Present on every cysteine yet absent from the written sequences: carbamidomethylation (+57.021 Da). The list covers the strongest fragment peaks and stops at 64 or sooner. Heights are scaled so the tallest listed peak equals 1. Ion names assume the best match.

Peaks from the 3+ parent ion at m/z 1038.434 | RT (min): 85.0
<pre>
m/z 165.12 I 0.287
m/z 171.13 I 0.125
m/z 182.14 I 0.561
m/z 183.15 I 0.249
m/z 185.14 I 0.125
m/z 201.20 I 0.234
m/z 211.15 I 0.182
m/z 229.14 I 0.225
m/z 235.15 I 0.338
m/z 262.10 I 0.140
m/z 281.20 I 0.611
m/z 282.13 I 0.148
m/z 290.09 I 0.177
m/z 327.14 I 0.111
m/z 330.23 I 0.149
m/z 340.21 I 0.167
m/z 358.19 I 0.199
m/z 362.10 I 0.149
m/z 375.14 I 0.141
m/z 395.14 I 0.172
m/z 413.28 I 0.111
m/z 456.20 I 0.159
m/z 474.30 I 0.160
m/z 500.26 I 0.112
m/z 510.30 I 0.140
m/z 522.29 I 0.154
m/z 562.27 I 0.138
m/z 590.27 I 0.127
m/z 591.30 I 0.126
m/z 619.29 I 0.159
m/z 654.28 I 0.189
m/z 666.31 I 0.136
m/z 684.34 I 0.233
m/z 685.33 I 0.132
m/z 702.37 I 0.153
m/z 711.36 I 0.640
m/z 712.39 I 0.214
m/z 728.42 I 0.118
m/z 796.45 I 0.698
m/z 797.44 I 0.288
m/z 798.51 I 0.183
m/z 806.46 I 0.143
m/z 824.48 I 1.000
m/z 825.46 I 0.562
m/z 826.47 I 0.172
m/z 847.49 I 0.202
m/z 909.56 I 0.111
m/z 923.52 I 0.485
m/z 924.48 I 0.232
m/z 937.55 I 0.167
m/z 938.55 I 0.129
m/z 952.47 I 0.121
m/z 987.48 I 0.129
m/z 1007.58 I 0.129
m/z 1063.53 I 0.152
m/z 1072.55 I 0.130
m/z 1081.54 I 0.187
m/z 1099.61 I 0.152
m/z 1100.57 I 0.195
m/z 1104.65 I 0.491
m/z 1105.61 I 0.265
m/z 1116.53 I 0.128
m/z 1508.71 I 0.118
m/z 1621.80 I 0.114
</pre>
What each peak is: 182.14 is y1 | 201.20 is a2 | 211.15 is b2-H2O | 229.14 is b2 | 281.20 is y2 | 330.23 is a3 | 340.21 is b3-H2O | 358.19 is b3 | 500.26 is b4-H2O | 619.29 is b5 | 702.37 is b6-H2O | 952.47 is b8-H2O | 1007.58 is y9 | 1063.53 is y18-H2O++ | 1072.55 is y18++ | 1081.54 is b9-H2O | 1099.61 is b9 | 1104.65 is y10 | 1105.61 is y10 13C
Call: EVECTTYSEICTMEYIPHCGSDGIVY
Confidence: fair
Lower-ranked matches: EVECTTYSEICTMEYLPHCGSDGIVY [speculative]

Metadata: Cleaved with trypsin. Ion dissociation was performed by HCD. Fragment tolerance: 0.5 m/z.